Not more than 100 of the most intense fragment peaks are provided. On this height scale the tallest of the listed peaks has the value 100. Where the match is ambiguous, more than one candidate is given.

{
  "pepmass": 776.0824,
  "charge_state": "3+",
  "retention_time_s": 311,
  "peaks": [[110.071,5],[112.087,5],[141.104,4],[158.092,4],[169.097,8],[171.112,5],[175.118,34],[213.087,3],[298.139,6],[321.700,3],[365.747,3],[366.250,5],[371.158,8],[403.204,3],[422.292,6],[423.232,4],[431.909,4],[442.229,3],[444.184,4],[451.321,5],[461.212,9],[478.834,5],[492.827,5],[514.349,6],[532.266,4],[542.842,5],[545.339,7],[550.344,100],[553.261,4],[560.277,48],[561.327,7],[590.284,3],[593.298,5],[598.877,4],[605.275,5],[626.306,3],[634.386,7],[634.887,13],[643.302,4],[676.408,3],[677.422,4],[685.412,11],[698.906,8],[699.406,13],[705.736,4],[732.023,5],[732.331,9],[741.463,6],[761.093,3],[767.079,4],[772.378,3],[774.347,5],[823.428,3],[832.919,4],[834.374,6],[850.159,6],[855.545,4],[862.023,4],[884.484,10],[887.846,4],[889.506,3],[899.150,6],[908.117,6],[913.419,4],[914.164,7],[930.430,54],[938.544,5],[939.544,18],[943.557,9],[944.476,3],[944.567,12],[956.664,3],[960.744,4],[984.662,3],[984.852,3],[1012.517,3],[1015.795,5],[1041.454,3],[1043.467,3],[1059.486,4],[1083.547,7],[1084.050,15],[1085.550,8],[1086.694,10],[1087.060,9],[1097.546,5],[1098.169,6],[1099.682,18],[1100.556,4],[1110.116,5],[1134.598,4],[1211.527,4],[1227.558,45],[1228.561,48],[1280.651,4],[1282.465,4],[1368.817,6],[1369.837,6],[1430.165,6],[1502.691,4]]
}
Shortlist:
1. [+304.2071]-TRPVILDPAEPTGDVGGGDR | probable
Mods: a TMTpro tag on the N-terminus
Chemical formula: C93[13C]7H165N27[15N]2O34
Monoisotopic mass: 2325.2249 Da
Error: +0.2 ppm
Explained intensity: 56%
Bonds covered: 9 of 19
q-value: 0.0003
Taxon: Homo sapiens
Peak labels: {"b7++": 550.344, "y10": 930.430, "y13 13C": 1228.561, "y6": 560.277, "y13": 1227.558, "y1": 175.118, "b7": 1099.682, "b10++ 13C": 699.406, "y5": 461.212, "y8": 732.331, "int(PA)": 169.097, "int(PTGD)": 371.158, "b10++": 698.906, "b9++": 634.386, "b2-NH3": 545.339, "b4-NH3": 741.463, "int(PAE)": 298.139, "y13-H2O++": 605.275, "b6++": 492.827, "imm. R-NH3": 112.087, "y1-NH3": 158.092, "b8++": 598.877, "y10-NH3": 913.419, "y5-NH3": 444.184, "int(PAEPTG)": 553.261, "int(PA-CO)": 141.104, "y11": 1059.486, "int(DP)": 213.087, "b3-NH3++": 321.700, "a6": 956.664, "y11-H2O": 1041.454, "b6": 984.662}

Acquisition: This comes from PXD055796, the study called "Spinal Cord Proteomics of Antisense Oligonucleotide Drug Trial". The sample is from Homo sapiens. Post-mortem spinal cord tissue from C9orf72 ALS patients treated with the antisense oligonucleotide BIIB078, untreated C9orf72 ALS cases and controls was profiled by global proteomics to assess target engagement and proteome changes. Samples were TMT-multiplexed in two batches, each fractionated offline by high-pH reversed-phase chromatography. Conditions of this sample: run type: fraction series; material: spinal cord tissue; extract: high-pH reversed-phase peptide fraction; fraction: 62. Proteolytic enzyme: trypsin. Instrument: Orbitrap Astral (fragmentation by HCD).